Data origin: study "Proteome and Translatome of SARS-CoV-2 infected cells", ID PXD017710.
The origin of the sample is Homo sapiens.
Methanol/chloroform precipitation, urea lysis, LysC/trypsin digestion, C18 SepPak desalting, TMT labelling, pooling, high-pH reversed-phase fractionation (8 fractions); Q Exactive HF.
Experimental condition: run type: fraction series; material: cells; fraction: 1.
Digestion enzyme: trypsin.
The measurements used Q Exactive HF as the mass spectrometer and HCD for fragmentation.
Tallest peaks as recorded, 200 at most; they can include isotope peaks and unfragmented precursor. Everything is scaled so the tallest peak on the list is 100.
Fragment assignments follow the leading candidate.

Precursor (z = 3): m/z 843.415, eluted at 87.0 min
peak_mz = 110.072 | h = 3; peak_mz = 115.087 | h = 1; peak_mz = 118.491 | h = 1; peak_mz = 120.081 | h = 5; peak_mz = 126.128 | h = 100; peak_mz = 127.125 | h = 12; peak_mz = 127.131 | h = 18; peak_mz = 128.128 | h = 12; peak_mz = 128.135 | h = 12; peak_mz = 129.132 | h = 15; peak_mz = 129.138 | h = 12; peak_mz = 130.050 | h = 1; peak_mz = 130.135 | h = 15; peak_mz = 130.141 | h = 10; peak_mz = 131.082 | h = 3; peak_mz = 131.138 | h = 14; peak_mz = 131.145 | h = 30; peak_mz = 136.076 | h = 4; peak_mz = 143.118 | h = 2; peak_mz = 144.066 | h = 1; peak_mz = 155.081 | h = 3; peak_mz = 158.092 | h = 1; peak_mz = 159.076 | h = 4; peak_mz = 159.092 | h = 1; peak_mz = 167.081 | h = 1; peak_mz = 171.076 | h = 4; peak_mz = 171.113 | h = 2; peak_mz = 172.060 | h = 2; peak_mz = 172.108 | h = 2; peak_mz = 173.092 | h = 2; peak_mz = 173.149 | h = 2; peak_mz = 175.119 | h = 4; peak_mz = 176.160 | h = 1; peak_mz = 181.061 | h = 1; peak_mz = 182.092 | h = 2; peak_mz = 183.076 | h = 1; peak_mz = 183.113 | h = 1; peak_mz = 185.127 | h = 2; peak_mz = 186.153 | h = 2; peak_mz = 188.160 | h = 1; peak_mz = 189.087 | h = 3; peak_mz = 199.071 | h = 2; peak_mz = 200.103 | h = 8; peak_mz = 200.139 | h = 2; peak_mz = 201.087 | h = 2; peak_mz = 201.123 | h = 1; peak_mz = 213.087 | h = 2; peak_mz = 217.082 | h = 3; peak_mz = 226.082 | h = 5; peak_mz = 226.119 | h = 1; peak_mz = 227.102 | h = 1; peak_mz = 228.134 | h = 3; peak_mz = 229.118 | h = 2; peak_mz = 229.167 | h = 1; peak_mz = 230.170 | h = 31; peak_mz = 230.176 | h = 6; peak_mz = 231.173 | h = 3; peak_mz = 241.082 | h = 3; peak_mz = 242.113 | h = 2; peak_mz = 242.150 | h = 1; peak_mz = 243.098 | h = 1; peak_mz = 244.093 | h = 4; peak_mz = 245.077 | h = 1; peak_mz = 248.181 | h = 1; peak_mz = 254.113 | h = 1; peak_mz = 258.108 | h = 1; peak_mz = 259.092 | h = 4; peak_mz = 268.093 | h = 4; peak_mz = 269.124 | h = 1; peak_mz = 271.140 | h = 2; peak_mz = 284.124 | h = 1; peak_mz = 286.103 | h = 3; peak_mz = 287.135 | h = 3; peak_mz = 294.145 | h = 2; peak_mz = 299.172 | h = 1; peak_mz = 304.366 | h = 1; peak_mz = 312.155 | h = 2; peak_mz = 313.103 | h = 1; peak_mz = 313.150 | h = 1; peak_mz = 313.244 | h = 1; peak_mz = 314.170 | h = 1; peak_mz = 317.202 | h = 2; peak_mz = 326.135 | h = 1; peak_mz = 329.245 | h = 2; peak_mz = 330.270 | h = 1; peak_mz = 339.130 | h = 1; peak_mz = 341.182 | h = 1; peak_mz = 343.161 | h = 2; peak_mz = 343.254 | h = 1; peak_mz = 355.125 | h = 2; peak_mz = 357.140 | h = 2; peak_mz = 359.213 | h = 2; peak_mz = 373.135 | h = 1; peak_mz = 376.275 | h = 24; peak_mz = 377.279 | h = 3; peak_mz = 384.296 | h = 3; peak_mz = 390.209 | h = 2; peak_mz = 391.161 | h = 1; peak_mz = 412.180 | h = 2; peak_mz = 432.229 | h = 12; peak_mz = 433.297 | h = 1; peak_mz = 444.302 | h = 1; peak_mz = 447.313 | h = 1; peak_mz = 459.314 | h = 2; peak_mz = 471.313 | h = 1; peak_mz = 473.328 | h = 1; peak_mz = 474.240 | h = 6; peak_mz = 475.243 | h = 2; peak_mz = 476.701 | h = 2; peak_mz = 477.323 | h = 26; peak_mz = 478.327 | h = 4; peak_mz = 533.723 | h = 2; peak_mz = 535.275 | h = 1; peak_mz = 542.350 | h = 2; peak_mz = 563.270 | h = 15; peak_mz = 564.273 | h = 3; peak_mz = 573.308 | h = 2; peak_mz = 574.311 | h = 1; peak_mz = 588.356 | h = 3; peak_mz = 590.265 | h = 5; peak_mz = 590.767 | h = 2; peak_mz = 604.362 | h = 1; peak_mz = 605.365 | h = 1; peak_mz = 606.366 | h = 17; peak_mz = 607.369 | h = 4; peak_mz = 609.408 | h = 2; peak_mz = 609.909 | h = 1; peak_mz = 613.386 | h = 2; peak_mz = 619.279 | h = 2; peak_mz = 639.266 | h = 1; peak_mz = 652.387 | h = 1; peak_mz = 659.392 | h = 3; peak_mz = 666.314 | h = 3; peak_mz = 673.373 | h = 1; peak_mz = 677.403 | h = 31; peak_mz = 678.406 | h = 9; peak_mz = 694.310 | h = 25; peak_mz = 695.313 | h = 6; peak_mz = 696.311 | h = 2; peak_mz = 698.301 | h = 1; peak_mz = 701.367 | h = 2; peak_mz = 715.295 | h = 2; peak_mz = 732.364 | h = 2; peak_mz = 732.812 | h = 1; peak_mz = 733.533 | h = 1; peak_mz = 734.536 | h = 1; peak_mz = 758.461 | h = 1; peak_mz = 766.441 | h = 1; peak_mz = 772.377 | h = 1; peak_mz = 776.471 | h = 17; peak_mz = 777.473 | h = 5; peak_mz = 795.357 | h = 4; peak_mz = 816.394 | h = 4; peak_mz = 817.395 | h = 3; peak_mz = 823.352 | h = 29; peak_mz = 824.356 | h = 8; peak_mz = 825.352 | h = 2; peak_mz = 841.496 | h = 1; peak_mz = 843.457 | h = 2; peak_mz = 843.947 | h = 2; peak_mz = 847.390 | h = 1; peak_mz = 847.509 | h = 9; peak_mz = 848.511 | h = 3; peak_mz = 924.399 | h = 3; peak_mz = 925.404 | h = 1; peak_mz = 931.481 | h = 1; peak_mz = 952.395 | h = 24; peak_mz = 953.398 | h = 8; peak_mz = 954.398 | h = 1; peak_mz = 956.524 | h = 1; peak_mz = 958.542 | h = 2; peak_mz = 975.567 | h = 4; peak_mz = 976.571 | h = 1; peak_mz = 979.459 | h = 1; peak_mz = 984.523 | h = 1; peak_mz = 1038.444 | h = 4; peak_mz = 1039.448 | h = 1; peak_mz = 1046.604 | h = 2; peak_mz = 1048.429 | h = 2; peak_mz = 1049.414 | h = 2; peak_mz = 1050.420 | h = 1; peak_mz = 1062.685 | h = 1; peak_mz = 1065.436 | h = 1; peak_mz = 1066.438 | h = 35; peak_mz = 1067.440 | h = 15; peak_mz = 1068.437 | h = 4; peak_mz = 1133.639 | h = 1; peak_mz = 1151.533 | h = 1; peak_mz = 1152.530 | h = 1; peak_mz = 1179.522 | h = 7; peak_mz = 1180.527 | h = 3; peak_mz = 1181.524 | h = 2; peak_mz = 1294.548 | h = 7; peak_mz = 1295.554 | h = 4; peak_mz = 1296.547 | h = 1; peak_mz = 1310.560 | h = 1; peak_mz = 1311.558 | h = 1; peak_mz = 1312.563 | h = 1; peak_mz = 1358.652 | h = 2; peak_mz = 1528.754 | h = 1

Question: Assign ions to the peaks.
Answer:
y1	376.275
y2	477.323
y3	606.366
y4	677.403
y5	776.471
y6	847.509
y7	975.567
y8	1046.604
y9	1133.639
b1	317.202
b2	432.229
b3	563.270
b4	694.310
b5	823.352
b6	952.395
b7	1066.438
b8	1179.522
b9	1294.548
y2-H2O	459.314
y3-H2O	588.356
y4-H2O	659.392
y5-H2O	758.461
y7-NH3	958.542
b7-H2O	1048.429
b7-NH3	1049.414
a3	535.275
a4	666.314
a5	795.357
a6	924.399
a7	1038.444
a8	1151.533
SA-CO internal	131.082
AV-CO internal	143.118
SA internal	159.076
TS-H2O internal	171.076
AV internal	171.113
AQ-CO internal	172.108
AE-CO internal	173.092
AE-H2O internal	183.076
TS internal	189.087
DT-H2O internal	199.071
AQ internal	200.103
NI-CO internal	200.139
AE internal	201.087
ID-CO internal	201.123
DT internal	217.082
EN-H2O internal	226.082
NI internal	228.134
ID internal	229.118
EE-H2O internal	241.082
AVA internal	242.150
EN internal	244.093
EE internal	259.092
SAQ-H2O internal	269.124
AQA internal	271.140
SAQ internal	287.135
QAV internal	299.172
NID internal	343.161
EEN-H2O internal	355.125
EEN internal	373.135
tag ion	230.170
reporter ion	126.128
reporter ion	127.125
reporter ion	127.131
reporter ion	128.128
reporter ion	128.135
reporter ion	129.132
reporter ion	129.138
reporter ion	130.135
reporter ion	130.141
reporter ion	131.138
reporter ion	131.145
tag ion isotope	231.173
y1 isotope	377.279
y2 isotope	478.327
b3 isotope	564.273
y3 isotope	607.369
y4 isotope	678.406
b4 isotope	695.313
b4 2nd isotope	696.311
y5 isotope	777.473
b5 isotope	824.356
b5 2nd isotope	825.352
y6 isotope	848.511
a6 isotope	925.404
b6 isotope	953.398
b6 2nd isotope	954.398
y7 isotope	976.571
a7 isotope	1039.448
b7-NH3 isotope	1050.420
b7 isotope	1067.440
b7 2nd isotope	1068.437
a8 isotope	1152.530
b8 isotope	1180.527
b8 2nd isotope	1181.524
b9 isotope	1295.554
b9 2nd isotope	1296.547

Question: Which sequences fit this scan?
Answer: (+229.16)-SDMMEENIDTSAQAVAETK(+229.16), high

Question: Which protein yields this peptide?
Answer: High mobility group nucleosome-binding domain-containing protein 5 (HMGN5, P82970), residues 49 to 67.

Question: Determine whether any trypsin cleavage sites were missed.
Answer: No, none.

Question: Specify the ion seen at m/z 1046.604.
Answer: What appears at m/z 1046.604 is y8, namely the last 8 residues (AQAVAETK), charge 1+.

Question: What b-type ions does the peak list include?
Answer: b1, b2, b3, b4, b5, b6, b7, b8 and b9.